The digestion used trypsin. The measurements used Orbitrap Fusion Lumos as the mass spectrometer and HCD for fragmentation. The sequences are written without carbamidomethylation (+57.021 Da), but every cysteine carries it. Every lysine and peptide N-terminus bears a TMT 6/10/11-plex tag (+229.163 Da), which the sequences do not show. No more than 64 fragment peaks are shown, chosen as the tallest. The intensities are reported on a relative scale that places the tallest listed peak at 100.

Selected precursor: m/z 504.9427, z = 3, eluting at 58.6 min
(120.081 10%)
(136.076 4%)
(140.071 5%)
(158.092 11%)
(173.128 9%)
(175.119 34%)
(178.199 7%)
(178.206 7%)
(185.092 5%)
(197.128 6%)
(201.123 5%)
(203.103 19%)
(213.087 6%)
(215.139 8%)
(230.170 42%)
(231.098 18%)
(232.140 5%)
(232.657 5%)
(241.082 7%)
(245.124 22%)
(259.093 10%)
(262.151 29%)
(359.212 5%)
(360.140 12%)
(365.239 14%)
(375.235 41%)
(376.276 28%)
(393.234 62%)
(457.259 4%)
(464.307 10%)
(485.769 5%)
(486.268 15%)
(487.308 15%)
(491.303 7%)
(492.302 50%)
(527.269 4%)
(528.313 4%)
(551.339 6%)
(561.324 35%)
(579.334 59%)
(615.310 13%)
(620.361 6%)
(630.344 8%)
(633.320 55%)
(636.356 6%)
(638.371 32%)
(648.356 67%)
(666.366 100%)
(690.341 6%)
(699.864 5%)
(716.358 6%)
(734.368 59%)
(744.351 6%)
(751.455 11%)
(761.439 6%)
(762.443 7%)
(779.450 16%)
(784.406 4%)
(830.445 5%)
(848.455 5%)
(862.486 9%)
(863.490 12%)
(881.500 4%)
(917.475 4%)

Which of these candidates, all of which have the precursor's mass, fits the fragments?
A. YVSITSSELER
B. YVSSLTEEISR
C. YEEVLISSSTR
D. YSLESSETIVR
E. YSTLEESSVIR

B - YVSSLTEEISR. b and y ions that find a matching peak: 5 for A, 10 for B, 3 for C, 2 for D and 2 for E.

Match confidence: secure
Fragment annotation:
136.076: imm. Y
158.092: y1-17
173.128: internal SL-28
175.119: y1
197.128: internal LT-18
201.123: internal SL
203.103: internal TE-28
213.087: internal TE-18
215.139: internal LT
230.170: intact tag
231.098: internal TE
241.082: internal EE-18
245.124: y2-17
259.093: internal EE
262.151: y2
360.140: internal TEE
365.239: a1
375.235: y3
393.234: b1
464.307: a2
486.268: y4-18
492.302: b2
551.339: a3
561.324: b3-18
579.334: b3
615.310: y5-18
633.320: y5
638.371: a4
648.356: b4-18
666.366: b4
716.358: y6-18
734.368: y6
751.455: a5
761.439: b5-18
779.450: b5
862.486: b6-18